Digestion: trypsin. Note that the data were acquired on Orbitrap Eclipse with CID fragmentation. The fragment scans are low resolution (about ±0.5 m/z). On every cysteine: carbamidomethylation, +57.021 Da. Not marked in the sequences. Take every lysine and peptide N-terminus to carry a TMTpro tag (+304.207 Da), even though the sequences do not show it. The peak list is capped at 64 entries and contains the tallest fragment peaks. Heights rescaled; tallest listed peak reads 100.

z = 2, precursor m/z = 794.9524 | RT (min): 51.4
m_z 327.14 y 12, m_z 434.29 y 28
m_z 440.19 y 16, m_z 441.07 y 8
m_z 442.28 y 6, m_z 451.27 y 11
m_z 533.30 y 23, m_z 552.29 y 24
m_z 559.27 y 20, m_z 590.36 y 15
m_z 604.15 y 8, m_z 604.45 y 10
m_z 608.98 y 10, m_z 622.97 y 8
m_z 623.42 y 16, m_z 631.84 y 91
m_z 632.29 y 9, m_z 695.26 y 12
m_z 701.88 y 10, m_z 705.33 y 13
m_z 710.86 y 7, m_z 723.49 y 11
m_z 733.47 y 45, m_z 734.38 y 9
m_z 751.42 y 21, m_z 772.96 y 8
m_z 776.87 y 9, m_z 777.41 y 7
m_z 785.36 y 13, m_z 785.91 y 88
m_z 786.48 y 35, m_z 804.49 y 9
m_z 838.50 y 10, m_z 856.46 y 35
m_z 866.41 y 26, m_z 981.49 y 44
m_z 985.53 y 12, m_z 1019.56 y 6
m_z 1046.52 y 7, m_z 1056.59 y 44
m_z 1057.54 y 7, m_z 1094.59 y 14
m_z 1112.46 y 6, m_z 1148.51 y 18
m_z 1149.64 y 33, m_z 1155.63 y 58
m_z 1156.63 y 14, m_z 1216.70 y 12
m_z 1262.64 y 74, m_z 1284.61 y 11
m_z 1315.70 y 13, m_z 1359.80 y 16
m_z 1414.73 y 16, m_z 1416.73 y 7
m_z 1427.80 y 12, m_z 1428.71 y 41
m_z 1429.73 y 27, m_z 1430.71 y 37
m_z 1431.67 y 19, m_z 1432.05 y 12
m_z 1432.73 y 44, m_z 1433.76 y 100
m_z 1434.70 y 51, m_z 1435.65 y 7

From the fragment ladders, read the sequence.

For precursor m/z 794.9524 and charge 2+: neutral mass 1587.890 Da.

y series from the C-terminal end, starting value H2O + H+ (19.018):
y 785.36: +766.34 = an unresolved gap
y 856.46: +71.10 = A
y 985.53: +129.07 = E
y 1056.59: +71.06 = A
y 1155.63: +99.04 = V
Delta (MH+ - last y): 433.27 = E with the terminal +304.21

Take a proton (1.007) as the start and read the b series from the N-terminus:
b1 434.29: +433.28 = E with the terminal +304.21
b2 533.30: +99.01 = V
b3 604.45: +71.15 = A
b4 733.47: +129.02 = E
b5 804.49: +71.02 = A
b 1046.52: +242.03 = possibly E + L/I, or N + Q (order not shown)
b 1216.70: +170.18 = possibly A + V, or G + L/I (order not shown)
b 1315.70: +99.00 = V
b 1414.73: +99.03 = V
Whole peptide (MH+, less water) minus the last b ion: 156.16 = R

Reading, N- to C-terminus: EVAEA<242.03><170.18>VVR (unresolved stretches are given as masses).

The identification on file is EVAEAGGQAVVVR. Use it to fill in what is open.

GGQ accounts for the 242.03 gap (calc. 242.102).
AV accounts for the 170.18 gap (calc. 170.106).
Peptide mass: 1587.891 Da (calculated).

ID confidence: near certain, 99%
Peaks accounted for:
mz,ion
434.29,b1
533.30,b2
604.45,b3
705.33,a4
733.47,b4
734.38,b4 isotope
785.36,y8
785.91,precursor-H2O++
804.49,b5
838.50,y9-H2O
856.46,y9
985.53,y10
1046.52,b8
1056.59,y11
1057.54,y11 isotope
1155.63,y12
1156.63,y12 isotope
1216.70,b10
1315.70,b11
1414.73,b12